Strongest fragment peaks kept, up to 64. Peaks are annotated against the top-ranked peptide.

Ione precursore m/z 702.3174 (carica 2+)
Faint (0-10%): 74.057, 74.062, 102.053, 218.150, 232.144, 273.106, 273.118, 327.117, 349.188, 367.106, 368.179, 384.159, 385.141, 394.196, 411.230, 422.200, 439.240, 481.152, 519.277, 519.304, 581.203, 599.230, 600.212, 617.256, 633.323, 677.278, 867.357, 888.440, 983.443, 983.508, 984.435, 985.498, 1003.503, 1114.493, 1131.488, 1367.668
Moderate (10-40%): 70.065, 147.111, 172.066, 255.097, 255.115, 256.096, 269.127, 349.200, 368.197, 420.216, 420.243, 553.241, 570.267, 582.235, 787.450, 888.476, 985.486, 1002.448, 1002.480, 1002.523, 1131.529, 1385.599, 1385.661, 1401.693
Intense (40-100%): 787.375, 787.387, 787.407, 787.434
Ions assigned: y8 at 787.407, y4 at 420.216, b3-H2O at 255.115, int(PGN) at 269.127, y9 at 888.476, y11 at 1131.529, y10-NH3 at 985.486, b3-NH3 at 256.096, b2 at 172.066, int(PGNVAM) at 570.267, y10 at 1002.523, imm. P at 70.065, y1 at 147.111, b4-H2O at 384.159, b6-NH3 at 600.212, y5 at 519.304, b6 at 617.256, b6-H2O at 599.230, y6 at 633.323, imm. T at 74.062, b3 at 273.118, y8²⁺ at 394.196, b10 at 984.435, imm. E at 102.053, y11-NH3 at 1114.493, b9-H2O at 867.357, y2 at 218.150, y3 at 349.188, b4-NH3 at 385.141
First choice: NGTENTPGNVAMAK
Probability: 0.99
Elemental formula: C56H94N18O22S; Calculated mass: 1402.6511 Da; Error: -21.9 ppm; Matched intensity: 45%; From protein: Aminotransferase, class V (Lreu_0502, A5VIU6); Location: 235-248; Organism: Limosilactobacillus reuteri; Residues whose order the peaks leave open: N1-G2, P7-G8

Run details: Experimental condition: organism: Lactobacillus reuteri; strain: ATCC 23272; material: cell pellet; time: 60 h growth; medium: MRS broth, anaerobic. Protease used: trypsin. For these measurements the instrument was TripleTOF 5600.